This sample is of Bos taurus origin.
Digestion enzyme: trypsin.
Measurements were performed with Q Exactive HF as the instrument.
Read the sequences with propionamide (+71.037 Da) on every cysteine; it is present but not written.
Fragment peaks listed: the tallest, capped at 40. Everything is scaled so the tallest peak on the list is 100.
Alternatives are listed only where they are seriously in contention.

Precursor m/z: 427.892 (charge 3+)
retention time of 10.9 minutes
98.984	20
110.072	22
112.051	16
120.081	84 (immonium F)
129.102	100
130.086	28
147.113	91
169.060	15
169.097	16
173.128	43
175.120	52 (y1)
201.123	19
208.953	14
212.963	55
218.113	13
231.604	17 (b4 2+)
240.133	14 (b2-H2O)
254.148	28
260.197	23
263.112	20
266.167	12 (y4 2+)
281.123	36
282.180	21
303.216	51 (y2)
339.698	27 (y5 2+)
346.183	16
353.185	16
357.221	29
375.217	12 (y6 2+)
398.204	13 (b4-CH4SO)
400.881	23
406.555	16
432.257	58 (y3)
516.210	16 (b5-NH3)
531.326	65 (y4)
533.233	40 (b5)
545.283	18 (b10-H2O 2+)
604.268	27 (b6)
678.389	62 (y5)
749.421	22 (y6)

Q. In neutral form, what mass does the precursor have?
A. 1280.654 Da, the result of (m/z minus 1.00728) times 3.

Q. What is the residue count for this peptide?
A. 11 residues long.

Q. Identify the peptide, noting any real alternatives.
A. KEGM(+15.99)AAFVEKR [99%]

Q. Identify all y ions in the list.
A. y1, y2, y3, y4, y5 and y6.

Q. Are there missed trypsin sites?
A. 2: after K1 and K10.